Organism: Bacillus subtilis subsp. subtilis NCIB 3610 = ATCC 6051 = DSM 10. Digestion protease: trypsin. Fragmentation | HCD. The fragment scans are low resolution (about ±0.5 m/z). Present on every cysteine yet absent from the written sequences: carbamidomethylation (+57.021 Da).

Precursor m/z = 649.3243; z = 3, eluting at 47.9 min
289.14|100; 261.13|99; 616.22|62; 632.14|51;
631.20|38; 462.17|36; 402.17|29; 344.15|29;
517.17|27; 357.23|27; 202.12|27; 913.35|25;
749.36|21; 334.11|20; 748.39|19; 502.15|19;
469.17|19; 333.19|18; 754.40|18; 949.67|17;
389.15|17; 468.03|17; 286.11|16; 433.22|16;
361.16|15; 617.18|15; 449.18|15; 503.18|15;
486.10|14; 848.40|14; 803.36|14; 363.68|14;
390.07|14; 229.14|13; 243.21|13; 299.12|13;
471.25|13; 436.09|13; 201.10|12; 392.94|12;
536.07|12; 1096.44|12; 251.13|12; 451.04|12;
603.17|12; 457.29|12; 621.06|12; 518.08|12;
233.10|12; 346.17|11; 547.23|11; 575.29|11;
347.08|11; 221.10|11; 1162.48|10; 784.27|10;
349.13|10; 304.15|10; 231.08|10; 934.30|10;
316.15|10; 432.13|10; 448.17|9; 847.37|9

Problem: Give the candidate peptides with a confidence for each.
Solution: RPFTNPAEVMNQLDWK
Posterior probability: 0.99
Other candidates: nothing close

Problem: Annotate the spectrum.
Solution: {"y2+": 333.19, "y3+": 448.17, "y6+": 803.36, "y6++": 402.17, "y7+": 934.30, "y8++": 517.17, "y9+": 1162.48, "b3++": 201.10, "b4+": 502.15, "b5+": 616.22, "b6++": 357.23, "b7+": 784.27, "b8+": 913.35, "b8++": 457.29}

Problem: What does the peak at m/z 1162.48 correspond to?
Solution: The peak at m/z 1162.48 belongs to y9+, i.e. the last 9 residues (EVMNQLDWK), charge 1+.